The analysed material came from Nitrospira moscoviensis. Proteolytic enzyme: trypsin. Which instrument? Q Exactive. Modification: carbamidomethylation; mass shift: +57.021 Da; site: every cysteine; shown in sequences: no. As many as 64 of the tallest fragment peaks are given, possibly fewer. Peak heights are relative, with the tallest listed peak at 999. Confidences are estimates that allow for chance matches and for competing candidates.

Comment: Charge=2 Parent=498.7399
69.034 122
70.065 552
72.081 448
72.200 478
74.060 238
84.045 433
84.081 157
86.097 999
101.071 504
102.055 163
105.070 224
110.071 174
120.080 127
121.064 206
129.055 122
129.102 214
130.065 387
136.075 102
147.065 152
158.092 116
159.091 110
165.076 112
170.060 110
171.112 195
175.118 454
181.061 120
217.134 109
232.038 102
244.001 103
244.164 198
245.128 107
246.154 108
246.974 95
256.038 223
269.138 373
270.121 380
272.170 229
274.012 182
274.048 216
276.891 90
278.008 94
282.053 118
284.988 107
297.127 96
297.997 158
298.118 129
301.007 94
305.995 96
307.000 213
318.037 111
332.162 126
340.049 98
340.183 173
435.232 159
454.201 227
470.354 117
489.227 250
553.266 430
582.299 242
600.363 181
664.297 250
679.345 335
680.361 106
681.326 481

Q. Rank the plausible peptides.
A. ESTPFYPR, confident, 99%

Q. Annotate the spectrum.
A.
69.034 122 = ?
70.065 552 = imm. P
72.081 448 = ?
72.200 478 = ?
74.060 238 = imm. T
84.045 433 = imm. E-H2O
84.081 157 = ?
86.097 999 = ?
101.071 504 = ?
102.055 163 = a1
105.070 224 = ?
110.071 174 = ?
120.080 127 = imm. F
121.064 206 = ?
129.055 122 = ?
129.102 214 = ?
130.065 387 = ?
136.075 102 = imm. Y
147.065 152 = ?
158.092 116 = y1-NH3
159.091 110 = ?
165.076 112 = ?
170.060 110 = ?
171.112 195 = ?
175.118 454 = y1
181.061 120 = ?
217.134 109 = ?
232.038 102 = ?
244.001 103 = ?
244.164 198 = ?
245.128 107 = ?
246.154 108 = ?
246.974 95 = ?
256.038 223 = ?
269.138 373 = ?
270.121 380 = ?
272.170 229 = y2
274.012 182 = ?
274.048 216 = ?
276.891 90 = ?
278.008 94 = ?
282.053 118 = ?
284.988 107 = ?
297.127 96 = ?
297.997 158 = ?
298.118 129 = ?
301.007 94 = ?
305.995 96 = ?
307.000 213 = ?
318.037 111 = ?
332.162 126 = ?
340.049 98 = ?
340.183 173 = y5 2+
435.232 159 = y3
454.201 227 = ?
470.354 117 = ?
489.227 250 = ?
553.266 430 = ?
582.299 242 = y4
600.363 181 = ?
664.297 250 = ?
679.345 335 = y5
680.361 106 = ?
681.326 481 = ?